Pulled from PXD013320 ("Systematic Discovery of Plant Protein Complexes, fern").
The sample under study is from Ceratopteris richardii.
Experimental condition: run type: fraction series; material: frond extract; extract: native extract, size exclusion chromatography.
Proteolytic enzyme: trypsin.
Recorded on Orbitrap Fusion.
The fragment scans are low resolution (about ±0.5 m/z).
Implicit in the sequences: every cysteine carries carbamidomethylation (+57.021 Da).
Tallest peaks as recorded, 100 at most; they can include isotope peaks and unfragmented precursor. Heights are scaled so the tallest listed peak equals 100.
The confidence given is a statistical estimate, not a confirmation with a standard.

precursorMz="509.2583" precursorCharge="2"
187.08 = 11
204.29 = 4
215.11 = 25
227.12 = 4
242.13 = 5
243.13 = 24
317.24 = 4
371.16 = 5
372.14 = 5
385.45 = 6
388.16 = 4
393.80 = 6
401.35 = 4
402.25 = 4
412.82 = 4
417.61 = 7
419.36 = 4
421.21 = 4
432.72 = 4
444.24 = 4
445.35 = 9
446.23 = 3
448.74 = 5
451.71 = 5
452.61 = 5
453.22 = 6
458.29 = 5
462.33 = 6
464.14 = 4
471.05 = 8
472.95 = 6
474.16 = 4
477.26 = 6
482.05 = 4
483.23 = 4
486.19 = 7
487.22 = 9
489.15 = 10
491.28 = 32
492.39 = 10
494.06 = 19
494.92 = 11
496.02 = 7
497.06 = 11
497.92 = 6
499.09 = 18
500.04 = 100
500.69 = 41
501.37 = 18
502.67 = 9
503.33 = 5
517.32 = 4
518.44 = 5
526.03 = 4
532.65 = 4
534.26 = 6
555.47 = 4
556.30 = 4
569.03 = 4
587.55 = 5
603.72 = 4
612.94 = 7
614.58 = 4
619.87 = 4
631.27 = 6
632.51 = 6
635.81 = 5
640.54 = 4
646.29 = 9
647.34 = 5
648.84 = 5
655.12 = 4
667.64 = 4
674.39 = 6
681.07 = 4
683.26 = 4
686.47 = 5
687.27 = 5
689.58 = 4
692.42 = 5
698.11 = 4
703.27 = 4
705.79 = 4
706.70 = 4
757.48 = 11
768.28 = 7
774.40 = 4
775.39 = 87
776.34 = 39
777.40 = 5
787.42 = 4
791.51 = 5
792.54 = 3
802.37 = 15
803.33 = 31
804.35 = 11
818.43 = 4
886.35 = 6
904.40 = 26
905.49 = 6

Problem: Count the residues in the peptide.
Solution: Length: 9 residues.

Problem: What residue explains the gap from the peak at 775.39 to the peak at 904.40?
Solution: They sit 129.01 apart, and that matches glutamate (E) (residue mass 129.04).

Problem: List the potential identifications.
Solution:
1. IEEEEALGK	99%

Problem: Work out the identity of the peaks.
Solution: precursor-H2O^2 (500.04), y7 (775.39), y7 isotope (776.34), y8 (904.40), a2 (215.11), b2 (243.13), y2-NH3 (187.08), y6 (646.29), y8 isotope (905.49), b3 (372.14), b4-H2O (483.23), y5 (517.32), b6-H2O (683.26), y3 (317.24)

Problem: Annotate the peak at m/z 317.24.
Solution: The ion observed at m/z 317.24 is y3. It represents the last 3 residues (LGK), charge 1+.